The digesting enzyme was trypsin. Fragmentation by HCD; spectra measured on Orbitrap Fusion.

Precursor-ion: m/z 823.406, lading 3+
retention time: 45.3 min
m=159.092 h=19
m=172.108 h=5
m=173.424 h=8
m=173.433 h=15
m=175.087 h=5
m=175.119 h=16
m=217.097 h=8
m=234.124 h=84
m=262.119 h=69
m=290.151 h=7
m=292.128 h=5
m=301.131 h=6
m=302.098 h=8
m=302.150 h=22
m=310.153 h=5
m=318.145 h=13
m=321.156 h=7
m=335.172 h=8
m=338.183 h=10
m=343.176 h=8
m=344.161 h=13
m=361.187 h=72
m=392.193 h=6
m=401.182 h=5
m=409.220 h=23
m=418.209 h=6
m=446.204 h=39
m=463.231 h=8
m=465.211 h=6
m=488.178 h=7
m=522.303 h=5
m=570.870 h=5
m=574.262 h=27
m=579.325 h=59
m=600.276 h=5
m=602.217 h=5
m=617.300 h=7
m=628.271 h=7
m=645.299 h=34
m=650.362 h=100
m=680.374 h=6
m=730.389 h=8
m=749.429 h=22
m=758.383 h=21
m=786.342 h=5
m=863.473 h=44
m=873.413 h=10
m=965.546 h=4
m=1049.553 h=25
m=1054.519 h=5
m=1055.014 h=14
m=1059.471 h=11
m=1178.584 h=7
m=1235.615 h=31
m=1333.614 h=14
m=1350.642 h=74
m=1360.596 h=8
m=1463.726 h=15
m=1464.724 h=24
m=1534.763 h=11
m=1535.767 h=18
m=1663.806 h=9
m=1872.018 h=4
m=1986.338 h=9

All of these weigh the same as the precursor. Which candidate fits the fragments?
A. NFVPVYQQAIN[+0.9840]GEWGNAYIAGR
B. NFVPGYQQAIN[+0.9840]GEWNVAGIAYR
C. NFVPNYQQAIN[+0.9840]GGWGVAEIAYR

Candidate B. How many b and y ions match? 6 for A, 16 for B and 8 for C.

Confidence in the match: 98%
Annotation: W immonium = 159.092, y1 = 175.119, a2 = 234.124, b2 = 262.119, int YQ = 292.128, int WN = 301.131, int N[+0.9840]GE = 302.098, int PGY = 318.145, y2-NH3 = 321.156, y2 = 338.183, b3-H2O = 343.176, b3-NH3 = 344.161, b3 = 361.187, y3-NH3 = 392.193, y3 = 409.220, int PGYQ = 446.204, int N[+0.9840]GEW = 488.178, y4 = 522.303, int PGYQQ = 574.262, y5 = 579.325, int PGYQQA = 645.299, y6 = 650.362, y7 = 749.429, y8 = 863.473, y9 = 1049.553, y19(2+) = 1054.519, y11 = 1235.615, y12-NH3 = 1333.614, y12 = 1350.642, y13 = 1463.726, y13+i = 1464.724, y14 = 1534.763, y14+i = 1535.767